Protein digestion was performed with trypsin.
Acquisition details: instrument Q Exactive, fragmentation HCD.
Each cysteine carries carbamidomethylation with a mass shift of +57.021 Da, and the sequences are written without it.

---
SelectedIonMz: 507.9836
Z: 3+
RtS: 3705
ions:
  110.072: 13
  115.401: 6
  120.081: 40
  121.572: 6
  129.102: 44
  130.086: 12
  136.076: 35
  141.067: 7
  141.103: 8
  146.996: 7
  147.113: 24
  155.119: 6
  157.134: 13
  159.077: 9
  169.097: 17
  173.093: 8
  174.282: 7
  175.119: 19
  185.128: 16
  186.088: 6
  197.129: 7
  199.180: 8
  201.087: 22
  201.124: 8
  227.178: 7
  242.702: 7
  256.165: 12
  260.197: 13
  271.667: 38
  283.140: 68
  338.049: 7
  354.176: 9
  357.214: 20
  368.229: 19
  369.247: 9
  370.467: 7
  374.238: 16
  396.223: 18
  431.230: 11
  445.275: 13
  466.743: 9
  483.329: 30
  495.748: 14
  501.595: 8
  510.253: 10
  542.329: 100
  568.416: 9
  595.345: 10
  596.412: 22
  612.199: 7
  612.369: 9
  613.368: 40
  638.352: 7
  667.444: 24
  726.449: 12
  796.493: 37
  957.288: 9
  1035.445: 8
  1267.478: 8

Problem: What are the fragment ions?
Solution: [(129.102, "y1-H2O"), (130.086, "y1-NH3"), (141.103, "b3-H2O++"), (147.113, "y1"), (157.134, "internal AL-CO"), (169.097, "internal AP"), (173.093, "internal AE-CO"), (185.128, "internal AL"), (186.088, "internal AN"), (201.087, "internal AE"), (256.165, "internal ALA"), (260.197, "y2"), (271.667, "y5++"), (283.140, "internal PAN"), (354.176, "internal APAN"), (357.214, "y3-NH3"), (369.247, "internal ALAL"), (374.238, "y3"), (396.223, "internal PANL"), (445.275, "y4"), (483.329, "b5"), (542.329, "y5"), (568.416, "a6"), (596.412, "b6"), (612.369, "y12++"), (613.368, "y6"), (667.444, "b7"), (726.449, "y7"), (796.493, "b8")]

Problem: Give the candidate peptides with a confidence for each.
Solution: KVALALAELAPANLK, high